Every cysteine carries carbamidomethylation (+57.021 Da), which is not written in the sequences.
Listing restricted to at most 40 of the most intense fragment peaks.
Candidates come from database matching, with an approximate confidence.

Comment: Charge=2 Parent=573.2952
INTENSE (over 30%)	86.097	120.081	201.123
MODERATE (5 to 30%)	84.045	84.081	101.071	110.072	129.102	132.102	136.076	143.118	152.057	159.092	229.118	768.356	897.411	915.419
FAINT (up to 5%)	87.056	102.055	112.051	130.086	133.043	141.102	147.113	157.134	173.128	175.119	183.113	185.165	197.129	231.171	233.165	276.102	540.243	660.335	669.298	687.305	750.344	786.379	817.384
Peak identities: y1 +L = 132.102 | y2 +V = 231.171 | b2 +DL = 229.118 | b7 = 768.356 | b8 +F = 915.419 | b7-H2O = 750.344 | b8-H2O = 897.411 | a2 = 201.123 | immonium L/I = 86.097 | immonium H = 110.072 | immonium F = 120.081
Candidate sequences:
1) DLDSLHSFVL (low)
Measured neutral mass: 1144.576 Da

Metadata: Taxon: Mus musculus. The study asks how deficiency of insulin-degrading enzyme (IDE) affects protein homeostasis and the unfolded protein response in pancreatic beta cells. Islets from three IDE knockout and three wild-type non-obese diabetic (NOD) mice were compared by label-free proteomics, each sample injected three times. Conditions of this sample: strain: NOD; material: pancreatic islets. Proteins were subjected to digestion with trypsin. Data were collected on timsTOF. Peaks come from MaxQuant's processed lists, in which most multiply charged fragments are given as 1+.